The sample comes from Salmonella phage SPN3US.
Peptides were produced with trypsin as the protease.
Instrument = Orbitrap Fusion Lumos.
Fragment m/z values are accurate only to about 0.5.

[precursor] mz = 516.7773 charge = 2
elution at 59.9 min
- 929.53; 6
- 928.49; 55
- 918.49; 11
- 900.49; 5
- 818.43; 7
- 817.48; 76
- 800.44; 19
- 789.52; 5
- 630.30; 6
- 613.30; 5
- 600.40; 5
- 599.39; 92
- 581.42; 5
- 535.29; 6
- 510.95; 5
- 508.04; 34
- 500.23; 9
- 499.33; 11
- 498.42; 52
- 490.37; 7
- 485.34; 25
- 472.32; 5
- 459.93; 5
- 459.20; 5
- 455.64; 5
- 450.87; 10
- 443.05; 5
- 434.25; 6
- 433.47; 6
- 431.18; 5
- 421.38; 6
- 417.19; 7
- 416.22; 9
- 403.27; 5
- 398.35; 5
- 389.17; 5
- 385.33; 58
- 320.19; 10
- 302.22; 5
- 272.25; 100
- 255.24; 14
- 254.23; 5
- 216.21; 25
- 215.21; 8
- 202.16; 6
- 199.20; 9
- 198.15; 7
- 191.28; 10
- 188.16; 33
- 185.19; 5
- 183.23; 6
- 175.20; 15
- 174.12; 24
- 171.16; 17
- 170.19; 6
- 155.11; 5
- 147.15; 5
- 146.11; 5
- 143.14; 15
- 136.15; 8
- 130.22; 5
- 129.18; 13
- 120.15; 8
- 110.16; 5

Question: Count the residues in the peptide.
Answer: Its length is 8 residues.

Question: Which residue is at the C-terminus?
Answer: Arginine (R).

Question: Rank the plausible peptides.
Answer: NTW(diox)TLLPR
Reliability: 90%
Could also be: none in contention

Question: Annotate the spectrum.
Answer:
175.20: y(1)+
188.16: a(2)+
198.15: b(2)-H2O+
199.20: b(2)-NH3+
216.21: b(2)+
254.23: y(2)-H2O+
255.24: y(2)-NH3+
272.25: y(2)+
385.33: y(3)+
416.22: b(3)-H2O+
434.25: b(3)+
450.87: y(7)-H2O++
459.93: y(7)++
498.42: y(4)+
499.33: y(4)+ isotope
508.04: precursor-H2O++
535.29: b(4)+
581.42: y(5)-H2O+
599.39: y(5)+
600.40: y(5)+ isotope
630.30: b(5)-H2O+
800.44: y(6)-NH3+
817.48: y(6)+
818.43: y(6)+ isotope
900.49: y(7)-H2O+
918.49: y(7)+

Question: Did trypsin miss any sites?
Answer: Zero.

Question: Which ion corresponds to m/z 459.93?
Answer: It is y(7)++ at m/z 459.93: the last 7 residues (TWTLLPR), charge 2+.

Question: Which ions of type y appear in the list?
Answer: y1, y2, y3, y4, y5, y6 and y7.

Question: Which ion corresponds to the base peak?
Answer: m/z 272.25 is y(2)+: the last 2 residues (PR), charge 1+.